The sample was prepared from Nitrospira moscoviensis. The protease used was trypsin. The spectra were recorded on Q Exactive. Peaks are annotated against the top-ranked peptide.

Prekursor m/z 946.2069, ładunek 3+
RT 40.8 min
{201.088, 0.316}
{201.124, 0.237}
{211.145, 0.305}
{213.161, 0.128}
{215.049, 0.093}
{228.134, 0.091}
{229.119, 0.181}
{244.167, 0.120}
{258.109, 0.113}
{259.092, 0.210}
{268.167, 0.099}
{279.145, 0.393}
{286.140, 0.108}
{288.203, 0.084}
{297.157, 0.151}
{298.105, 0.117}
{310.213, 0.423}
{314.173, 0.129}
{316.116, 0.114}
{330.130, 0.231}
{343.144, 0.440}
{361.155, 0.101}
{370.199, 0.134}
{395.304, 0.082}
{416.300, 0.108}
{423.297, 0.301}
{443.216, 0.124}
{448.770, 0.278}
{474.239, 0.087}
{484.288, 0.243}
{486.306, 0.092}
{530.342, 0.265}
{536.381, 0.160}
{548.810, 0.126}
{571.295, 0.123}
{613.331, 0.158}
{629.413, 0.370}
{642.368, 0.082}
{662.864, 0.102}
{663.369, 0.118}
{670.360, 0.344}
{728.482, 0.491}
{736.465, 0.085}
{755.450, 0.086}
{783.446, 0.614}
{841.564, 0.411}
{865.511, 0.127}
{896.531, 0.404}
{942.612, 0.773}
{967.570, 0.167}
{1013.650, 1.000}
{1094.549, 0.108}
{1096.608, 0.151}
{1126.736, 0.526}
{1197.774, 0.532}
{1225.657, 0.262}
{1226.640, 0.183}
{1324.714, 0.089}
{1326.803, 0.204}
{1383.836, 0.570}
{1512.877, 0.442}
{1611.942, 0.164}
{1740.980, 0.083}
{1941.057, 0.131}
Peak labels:
* 288.203 = y2
* 416.300 = y3
* 530.342 = y4
* 629.413 = y5
* 728.482 = y6
* 841.564 = y7
* 942.612 = y8
* 1013.650 = y9
* 1126.736 = y10
* 1197.774 = y11
* 1326.803 = y12
* 1383.836 = y13
* 1512.877 = y14
* 1611.942 = y15
* 1740.980 = y16
* 1941.057 = y18
* 361.155 = b3
* 571.295 = b5
* 670.360 = b6
* 783.446 = b7
* 896.531 = b8
* 448.770 = b8^2
* 967.570 = b9
* 484.288 = b9^2
* 1096.608 = b10
* 548.810 = b10^2
* 1225.657 = b11
* 613.331 = b11^2
* 1324.714 = b12
* 662.864 = b12^2
* 215.049 = b2-H2O
* 297.157 = b3-CH4SO
* 343.144 = b3-H2O
* 642.368 = a6
* 755.450 = a7
* 201.088 = int AE
* 201.124 = int EV-CO
* 211.145 = int PL
* 213.161 = int LV
* 229.119 = int EV
* 258.109 = int GEA
* 259.092 = int EE
* 286.140 = int VEG
* 298.105 = int EGE-H2O
* 310.213 = int PLV
* 314.173 = int IAE
* 316.116 = int EGE
* 330.130 = int AEE
* 423.297 = int PLVI
* 443.216 = int IAEE
* 536.381 = int PLVII
* 663.369 = b12^2+i
Leading candidate: (fo)-M(ox)GKPLVIIAEEVEGEALATLVVNKLR
P(correct): 0.85
Chemical formula: C126H218N32O39S; Monoisotopic mass: 2835.5780 Da; Matched intensity: 89%; Bonds covered: 21 of 25; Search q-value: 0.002; Protein: Chaperonin GroEL (groEL, A0A0K2G9S5); Position in protein: 242-267; Residues the ladder does not order: M1-K3, P4-L5, L25-R26